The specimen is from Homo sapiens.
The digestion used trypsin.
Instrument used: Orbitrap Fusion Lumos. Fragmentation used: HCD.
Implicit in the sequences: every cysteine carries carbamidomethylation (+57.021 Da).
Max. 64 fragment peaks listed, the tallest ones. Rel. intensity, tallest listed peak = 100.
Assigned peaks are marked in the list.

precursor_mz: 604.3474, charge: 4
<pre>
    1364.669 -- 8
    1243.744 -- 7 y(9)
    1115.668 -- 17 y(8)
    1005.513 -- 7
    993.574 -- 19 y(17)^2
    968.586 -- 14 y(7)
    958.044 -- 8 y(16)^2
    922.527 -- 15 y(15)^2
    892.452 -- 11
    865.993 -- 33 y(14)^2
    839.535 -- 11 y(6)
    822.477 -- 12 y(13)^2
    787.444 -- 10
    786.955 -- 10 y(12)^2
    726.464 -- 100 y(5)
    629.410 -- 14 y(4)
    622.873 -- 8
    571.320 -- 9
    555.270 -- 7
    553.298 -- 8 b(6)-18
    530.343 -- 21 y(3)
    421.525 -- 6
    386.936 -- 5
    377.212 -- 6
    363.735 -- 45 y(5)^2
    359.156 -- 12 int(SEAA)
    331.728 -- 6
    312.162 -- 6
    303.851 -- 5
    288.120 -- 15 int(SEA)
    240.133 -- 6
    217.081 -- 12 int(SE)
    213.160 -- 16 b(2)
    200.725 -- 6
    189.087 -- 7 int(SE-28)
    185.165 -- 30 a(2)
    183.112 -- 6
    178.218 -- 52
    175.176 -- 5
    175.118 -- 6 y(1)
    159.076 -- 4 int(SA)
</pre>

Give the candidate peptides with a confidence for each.
1. VLSEAAISASLEKFEIPVK[GG]IR (very strong, 99%)

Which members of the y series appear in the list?
y1, y3, y4, y5, y6, y7, y8, y9, y12, y13, y14, y15, y16 and y17.

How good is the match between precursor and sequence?
Calculated m/z 604.3468 implies an error of +1.0 ppm.